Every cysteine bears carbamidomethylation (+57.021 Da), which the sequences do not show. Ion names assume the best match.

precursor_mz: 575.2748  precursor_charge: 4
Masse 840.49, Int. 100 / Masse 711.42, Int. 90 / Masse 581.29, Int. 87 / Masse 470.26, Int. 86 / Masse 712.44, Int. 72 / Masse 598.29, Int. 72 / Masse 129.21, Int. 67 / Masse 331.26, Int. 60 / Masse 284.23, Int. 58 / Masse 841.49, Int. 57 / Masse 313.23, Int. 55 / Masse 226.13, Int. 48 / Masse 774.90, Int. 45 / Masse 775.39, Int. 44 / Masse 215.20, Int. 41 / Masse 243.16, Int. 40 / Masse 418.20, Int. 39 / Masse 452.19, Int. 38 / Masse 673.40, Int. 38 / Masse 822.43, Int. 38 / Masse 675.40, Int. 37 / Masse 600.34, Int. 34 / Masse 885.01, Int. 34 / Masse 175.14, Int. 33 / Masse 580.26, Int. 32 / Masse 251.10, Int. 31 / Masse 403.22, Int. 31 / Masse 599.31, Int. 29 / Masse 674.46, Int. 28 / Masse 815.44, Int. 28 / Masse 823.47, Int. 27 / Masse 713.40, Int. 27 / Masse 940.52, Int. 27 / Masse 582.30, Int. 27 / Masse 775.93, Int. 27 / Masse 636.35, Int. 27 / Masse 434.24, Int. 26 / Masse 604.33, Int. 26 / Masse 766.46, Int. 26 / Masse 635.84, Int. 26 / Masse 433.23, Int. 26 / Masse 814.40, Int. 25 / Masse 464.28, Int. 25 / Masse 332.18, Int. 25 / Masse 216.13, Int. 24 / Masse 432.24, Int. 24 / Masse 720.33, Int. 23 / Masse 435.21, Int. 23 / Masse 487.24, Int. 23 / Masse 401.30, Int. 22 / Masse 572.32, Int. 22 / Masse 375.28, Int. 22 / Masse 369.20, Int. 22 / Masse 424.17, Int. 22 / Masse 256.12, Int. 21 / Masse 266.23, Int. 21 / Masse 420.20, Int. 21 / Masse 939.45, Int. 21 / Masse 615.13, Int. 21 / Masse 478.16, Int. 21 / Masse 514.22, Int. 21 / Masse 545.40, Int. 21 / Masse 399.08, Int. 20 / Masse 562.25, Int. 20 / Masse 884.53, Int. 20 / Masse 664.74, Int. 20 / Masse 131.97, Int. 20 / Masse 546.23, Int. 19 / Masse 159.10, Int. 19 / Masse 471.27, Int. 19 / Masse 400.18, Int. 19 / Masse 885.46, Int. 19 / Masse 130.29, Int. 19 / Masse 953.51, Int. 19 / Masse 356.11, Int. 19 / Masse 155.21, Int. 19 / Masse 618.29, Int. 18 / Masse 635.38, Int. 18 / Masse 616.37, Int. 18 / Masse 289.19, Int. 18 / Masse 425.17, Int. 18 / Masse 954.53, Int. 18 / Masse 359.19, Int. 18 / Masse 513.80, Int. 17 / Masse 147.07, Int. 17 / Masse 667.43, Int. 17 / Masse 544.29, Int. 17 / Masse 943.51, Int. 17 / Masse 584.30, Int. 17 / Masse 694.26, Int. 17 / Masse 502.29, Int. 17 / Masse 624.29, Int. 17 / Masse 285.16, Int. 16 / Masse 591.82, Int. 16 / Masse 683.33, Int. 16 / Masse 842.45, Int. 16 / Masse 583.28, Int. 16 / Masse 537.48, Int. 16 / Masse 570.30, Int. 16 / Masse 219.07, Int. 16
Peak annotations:
* 147.07 = y1
* 284.23 = y2
* 470.26 = y4
* 598.29 = y5
* 711.42 = y6
* 840.49 = y7
* 953.51 = y8
* 884.53 = y16^2+
* 243.16 = b2
* 403.22 = b3
* 673.40 = b13^2+
* 943.51 = b18^2+
* 226.13 = b2-NH3
* 514.22 = b5-NH3
* 215.20 = a2
* 266.23 = y2-H2O or b5^2+
* 471.27 = y4 M+1
* 599.31 = y5 M+1
* 841.49 = y7 M+1
Interpretation: NQCGAGGTIKDNEIEIQGEHK [0.99]
Error: -0.2 ppm
Bond coverage: 11 of 20
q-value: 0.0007
Observed mass: 2297.070 Da

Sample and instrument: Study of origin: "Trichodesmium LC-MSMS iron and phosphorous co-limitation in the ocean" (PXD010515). The sample was obtained from Trichodesmium erythraeum IMS101. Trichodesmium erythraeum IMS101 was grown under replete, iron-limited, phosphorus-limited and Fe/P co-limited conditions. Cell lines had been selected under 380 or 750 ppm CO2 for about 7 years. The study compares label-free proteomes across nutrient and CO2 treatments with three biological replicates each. Digestion protease: trypsin. Note that the instrument was Orbitrap Fusion. Fragments were measured at unit resolution, so match them within 0.5 m/z.